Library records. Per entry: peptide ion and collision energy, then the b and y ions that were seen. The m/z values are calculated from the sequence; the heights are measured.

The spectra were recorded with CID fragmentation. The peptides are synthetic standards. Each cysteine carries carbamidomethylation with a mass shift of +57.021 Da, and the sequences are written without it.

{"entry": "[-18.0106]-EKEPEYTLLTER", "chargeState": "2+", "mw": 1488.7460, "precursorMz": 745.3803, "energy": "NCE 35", "peak_mz": [1315.642, 1250.626, 1186.599, 1121.584, 1085.551, 1024.531, 972.467, 895.488, 859.383, 758.336, 732.425, 631.377, 595.272, 561.295, 518.293, 466.230, 405.209, 369.177, 304.162, 240.134], "intensity": [2, 9, 1, 100, 8, 9, 7, 44, 6, 10, 44, 27, 11, 23, 30, 3, 25, 23, 4, 9], "ann": ["b11", "y10", "b10", "y9", "b9", "y8", "b8", "y7", "b7", "b6", "y6", "y5", "b5", "y9^2", "y4", "b4", "y3", "b3", "y2", "b2"]}

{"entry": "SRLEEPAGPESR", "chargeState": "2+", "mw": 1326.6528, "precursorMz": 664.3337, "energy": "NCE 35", "peak_mz": [1153.548, 1084.527, 1066.516, 971.443, 937.474, 842.400, 840.421, 783.400, 713.358, 712.362, 620.818, 616.305, 615.310, 545.268, 488.246, 486.267, 469.241, 357.224, 356.685, 262.151, 244.140], "intensity": [5, 21, 57, 9, 2, 32, 14, 14, 100, 2, 1, 19, 65, 10, 5, 31, 4, 3, 1, 32, 8], "ann": ["b11", "y10", "b10", "y9", "b9", "y8", "b8", "b7", "y7", "b6", "y11^2", "y6", "b5", "y5", "y4", "b4", "b9^2", "b3", "b6^2", "y2", "b2"]}

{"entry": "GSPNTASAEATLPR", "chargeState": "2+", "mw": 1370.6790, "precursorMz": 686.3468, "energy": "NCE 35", "peak_mz": [1130.580, 1100.522, 1016.537, 987.438, 915.489, 886.390, 844.452, 815.353, 757.420, 657.836, 614.320, 557.341, 528.241, 486.303, 457.204, 385.256, 272.172], "intensity": [1, 9, 4, 6, 12, 3, 28, 3, 10, 1, 100, 10, 7, 7, 3, 12, 14], "ann": ["y11", "b12", "y10", "b11", "y9", "b10", "y8", "b9", "y7", "y13^2", "y12^2", "y5", "b6", "y4", "b5", "y3", "y2"]}